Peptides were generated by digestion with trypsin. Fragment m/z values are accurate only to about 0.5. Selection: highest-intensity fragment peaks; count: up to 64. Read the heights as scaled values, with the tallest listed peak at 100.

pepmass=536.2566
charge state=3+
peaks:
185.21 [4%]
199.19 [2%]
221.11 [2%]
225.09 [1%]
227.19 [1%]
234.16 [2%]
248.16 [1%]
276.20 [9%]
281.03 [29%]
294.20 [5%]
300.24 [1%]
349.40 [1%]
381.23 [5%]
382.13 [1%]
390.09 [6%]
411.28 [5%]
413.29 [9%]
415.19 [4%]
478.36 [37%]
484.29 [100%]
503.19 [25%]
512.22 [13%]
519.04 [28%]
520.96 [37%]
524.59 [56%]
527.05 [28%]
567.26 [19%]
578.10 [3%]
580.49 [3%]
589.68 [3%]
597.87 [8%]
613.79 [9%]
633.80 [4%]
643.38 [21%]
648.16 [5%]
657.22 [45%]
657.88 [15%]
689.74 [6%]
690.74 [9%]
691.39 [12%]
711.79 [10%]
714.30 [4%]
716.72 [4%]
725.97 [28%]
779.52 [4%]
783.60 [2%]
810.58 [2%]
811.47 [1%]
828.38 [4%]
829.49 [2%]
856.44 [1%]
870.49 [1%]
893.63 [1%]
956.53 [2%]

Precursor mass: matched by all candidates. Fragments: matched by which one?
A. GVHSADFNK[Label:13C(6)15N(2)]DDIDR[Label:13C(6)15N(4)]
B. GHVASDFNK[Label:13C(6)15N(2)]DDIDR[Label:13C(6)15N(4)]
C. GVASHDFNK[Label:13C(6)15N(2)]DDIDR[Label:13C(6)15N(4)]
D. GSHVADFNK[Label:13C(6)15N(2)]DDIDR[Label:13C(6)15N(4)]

The answer is A.

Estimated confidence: 99%
Peak identities: {"y1": 185.21, "y3": 413.29, "y5": 643.38, "y6": 779.52, "y8(2+)": 520.96, "y10(2+)": 613.79, "y11(2+)": 657.22, "y12(2+)": 725.97, "y12(3+)": 484.29, "b3": 294.20, "b4": 381.23, "b6": 567.26, "b7": 714.30, "b8": 828.38, "b11(2+)": 597.87, "b13(2+)": 711.79, "b3-H2O": 276.20, "b4 M+1": 382.13, "b8 M+1": 829.49}